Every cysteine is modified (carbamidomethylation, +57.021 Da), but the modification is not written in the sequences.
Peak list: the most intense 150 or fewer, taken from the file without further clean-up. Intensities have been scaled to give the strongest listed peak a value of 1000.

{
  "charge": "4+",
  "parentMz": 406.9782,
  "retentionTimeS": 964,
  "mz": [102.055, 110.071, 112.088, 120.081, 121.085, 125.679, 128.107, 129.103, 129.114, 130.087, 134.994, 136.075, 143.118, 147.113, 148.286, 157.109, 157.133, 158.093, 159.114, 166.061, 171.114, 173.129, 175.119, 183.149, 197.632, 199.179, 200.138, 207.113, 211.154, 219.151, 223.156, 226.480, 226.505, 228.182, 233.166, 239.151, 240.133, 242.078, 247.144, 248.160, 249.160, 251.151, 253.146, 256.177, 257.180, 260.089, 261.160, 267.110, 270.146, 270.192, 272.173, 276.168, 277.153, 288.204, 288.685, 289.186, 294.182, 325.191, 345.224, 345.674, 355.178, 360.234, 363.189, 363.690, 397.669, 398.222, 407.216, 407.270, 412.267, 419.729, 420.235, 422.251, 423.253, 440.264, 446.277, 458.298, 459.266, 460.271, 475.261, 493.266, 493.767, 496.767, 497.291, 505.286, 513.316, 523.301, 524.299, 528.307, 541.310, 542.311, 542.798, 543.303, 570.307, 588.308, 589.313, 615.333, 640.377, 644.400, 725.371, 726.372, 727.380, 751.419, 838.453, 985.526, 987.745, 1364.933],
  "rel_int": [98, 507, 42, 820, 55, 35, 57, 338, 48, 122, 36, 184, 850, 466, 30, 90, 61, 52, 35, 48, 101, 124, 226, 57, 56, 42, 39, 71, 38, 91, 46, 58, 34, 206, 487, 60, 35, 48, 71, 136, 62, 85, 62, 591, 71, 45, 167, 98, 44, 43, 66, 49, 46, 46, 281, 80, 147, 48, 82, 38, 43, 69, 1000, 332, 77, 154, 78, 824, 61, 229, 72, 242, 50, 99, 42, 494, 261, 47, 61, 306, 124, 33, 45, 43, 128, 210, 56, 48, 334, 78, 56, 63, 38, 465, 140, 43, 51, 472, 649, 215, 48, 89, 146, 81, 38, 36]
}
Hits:
1. RVPSTVFIHENGIR	99%
Formula: C72H117N23O20
Calculated monoisotopic mass: 1623.8845 Da
Precursor error: -0.5 ppm
Bond coverage: 11 of 13
Protein match: FACT complex subunit SPT16 (SPT16, P32558)
Protein positions: 693-706
Species: Saccharomyces cerevisiae
Annotation:
102.055	imm(E)
110.071	imm(H)
112.088	imm(R-NH3)
120.081	b2-NH3++
129.114	a1
143.118	internal-GI-CO
157.109	y1-H2O
158.093	y1-NH3
171.114	internal-GI
175.119	y1
219.151	internal-VF-CO
223.156	internal-IH-CO
228.182	a2
233.166	internal-FI-CO
239.151	b2-NH3
247.144	internal-VF
251.151	internal-IH
256.177	b2
257.180	b2 isotope
261.160	internal-FI
267.110	internal-HE
270.192	y2-H2O
288.204	y2
345.224	y3
363.189	y6++
363.690	y6++ isotope
412.267	a4
419.729	y7++
422.251	b4-H2O
423.253	b4-H2O isotope
440.264	b4
459.266	y4
460.271	y4 isotope
493.266	y8++
493.767	y8++ isotope
497.291	internal-VFIH
513.316	a5
523.301	b5-H2O
524.299	b5-H2O isotope
541.310	b5
542.311	b5 isotope
542.798	y9++
543.303	y9++ isotope
570.307	y5-H2O
588.308	y5
589.313	y5 isotope
640.377	b6
725.371	y6
726.372	y6 isotope
727.380	y6 2nd isotope
838.453	y7
985.526	y8

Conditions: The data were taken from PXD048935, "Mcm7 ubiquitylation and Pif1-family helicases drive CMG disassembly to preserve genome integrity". The sample derives from Saccharomyces cerevisiae. Proteins were cut into peptides with trypsin. What were the spectra measured on? Orbitrap Exploris 480.